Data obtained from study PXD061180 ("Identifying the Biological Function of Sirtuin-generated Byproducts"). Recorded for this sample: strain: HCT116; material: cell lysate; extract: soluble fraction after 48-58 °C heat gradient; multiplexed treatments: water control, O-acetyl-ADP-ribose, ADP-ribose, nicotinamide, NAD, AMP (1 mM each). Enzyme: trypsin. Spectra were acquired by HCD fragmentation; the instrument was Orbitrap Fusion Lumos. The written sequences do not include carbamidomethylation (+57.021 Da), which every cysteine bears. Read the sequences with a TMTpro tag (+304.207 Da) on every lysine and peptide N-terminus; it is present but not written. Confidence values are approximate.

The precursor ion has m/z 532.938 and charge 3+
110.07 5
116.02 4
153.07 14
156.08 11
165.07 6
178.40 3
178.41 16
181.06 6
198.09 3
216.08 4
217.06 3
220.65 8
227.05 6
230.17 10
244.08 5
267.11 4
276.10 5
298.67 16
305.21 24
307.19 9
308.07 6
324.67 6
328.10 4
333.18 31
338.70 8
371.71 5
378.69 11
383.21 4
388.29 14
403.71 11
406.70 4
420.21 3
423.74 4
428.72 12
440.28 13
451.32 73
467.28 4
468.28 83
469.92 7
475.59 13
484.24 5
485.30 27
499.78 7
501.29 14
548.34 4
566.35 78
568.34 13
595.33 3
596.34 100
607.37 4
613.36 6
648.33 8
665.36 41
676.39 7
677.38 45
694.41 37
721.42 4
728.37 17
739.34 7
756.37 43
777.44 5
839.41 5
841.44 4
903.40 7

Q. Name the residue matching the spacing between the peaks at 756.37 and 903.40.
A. Peak-to-peak difference 147.03; matches methionine (M) with oxidation, residue mass 147.04.

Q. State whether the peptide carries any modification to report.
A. Yes (oxidation on M4).

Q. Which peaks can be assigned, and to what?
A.
b2 596.34
b1 468.28
y2 566.35
y1 451.32
y3-17 677.38
b3 756.37
y3 694.41
whole tag 305.21
a3 728.37
a1 440.28
a2 568.34
y3-18^2 338.70
b4 903.40
b3-17 739.34
y3-18 676.39
internal CM(ox) 308.07
y4-64 777.44
b4-64 839.41
internal M(ox)Q 276.10
y4 841.44
y2-18 548.34

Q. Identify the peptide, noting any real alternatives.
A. {"YQCM(ox)QDK": 0.99}

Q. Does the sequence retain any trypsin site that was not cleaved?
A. The peptide contains none.

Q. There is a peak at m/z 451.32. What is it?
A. The ion y1 accounts for m/z 451.32: the last residue (K), charge 1+.

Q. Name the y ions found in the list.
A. y1, y2, y3 and y4.